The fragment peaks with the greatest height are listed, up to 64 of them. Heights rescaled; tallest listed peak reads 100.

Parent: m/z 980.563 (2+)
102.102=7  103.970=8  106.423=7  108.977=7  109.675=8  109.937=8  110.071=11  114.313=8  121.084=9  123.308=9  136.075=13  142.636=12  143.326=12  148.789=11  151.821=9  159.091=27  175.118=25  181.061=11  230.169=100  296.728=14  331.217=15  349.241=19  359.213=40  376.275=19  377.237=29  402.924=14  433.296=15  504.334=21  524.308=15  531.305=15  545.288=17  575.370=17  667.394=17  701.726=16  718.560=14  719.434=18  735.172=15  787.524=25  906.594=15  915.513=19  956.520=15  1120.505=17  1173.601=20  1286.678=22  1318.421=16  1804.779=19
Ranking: {"[TMT6plex]-EWGSLLEELVAAGK[TMT6plex]": "99%"}
Modified residues: a TMT 6/10/11-plex tag on the N-terminus and a TMT 6/10/11-plex tag on K14
Calculated monoisotopic mass: 1959.1083 Da
Explained intensity: 45%
Bond coverage: 9 of 13
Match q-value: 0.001
Taxon: Felis catus
Order not shown by the fragments: G3-L6
Annotation: {"376.275": "y(1)+", "433.296": "y(2)+", "504.334": "y(3)+", "575.370": "y(4)+", "787.524": "y(6)+", "359.213": "b(1)+", "545.288": "b(2)+", "915.513": "b(6)+", "1173.601": "b(8)+", "1286.678": "b(9)+", "331.217": "a(1)+", "159.091": "W immonium", "230.169": "whole tag"}

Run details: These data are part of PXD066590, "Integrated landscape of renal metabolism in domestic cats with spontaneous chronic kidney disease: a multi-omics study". The material is from Felis catus. Experimental condition: material: kidney cortex. enzyme=trypsin. Spectra were acquired on Orbitrap Fusion Lumos.